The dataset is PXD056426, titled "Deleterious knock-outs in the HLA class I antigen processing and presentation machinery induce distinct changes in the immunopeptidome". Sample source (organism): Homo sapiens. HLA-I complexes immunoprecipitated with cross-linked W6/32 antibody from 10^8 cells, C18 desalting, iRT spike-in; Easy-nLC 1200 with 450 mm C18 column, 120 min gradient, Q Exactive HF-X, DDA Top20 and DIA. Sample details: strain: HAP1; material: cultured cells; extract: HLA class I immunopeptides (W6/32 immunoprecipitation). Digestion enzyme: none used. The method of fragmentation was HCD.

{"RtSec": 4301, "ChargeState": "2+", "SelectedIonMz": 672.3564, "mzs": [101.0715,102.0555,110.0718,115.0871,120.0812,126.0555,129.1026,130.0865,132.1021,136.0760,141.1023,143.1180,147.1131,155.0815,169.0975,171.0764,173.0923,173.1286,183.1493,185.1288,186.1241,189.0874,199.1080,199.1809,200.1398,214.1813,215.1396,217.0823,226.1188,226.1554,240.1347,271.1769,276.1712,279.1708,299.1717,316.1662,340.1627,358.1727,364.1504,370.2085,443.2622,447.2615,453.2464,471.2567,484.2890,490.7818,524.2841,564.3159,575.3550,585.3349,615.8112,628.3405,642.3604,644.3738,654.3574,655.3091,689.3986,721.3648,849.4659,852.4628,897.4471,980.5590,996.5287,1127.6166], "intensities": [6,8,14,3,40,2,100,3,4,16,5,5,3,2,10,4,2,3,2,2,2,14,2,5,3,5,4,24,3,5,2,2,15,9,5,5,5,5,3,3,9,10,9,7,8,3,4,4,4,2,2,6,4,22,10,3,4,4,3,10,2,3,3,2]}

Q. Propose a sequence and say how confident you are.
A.
- SEFKYNKPAFL, firm, 99%

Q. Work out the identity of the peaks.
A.
y1 132.10
y2 279.17
y4 447.26
y5 575.36
y6 689.40
y7 852.46
y8 980.56
y8²⁺ 490.78
y9 1127.62
y9²⁺ 564.32
b2 217.08
b3 364.15
b5 655.31
b7 897.45
a2 189.09
int PAF 316.17
immonium E 102.06
immonium F 120.08
immonium Y 136.08

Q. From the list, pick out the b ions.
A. b2, b3, b5 and b7.

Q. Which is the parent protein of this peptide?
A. Ubiquitin-conjugating enzyme E2 T (UBE2T, Q9NPD8), residues 130 to 140.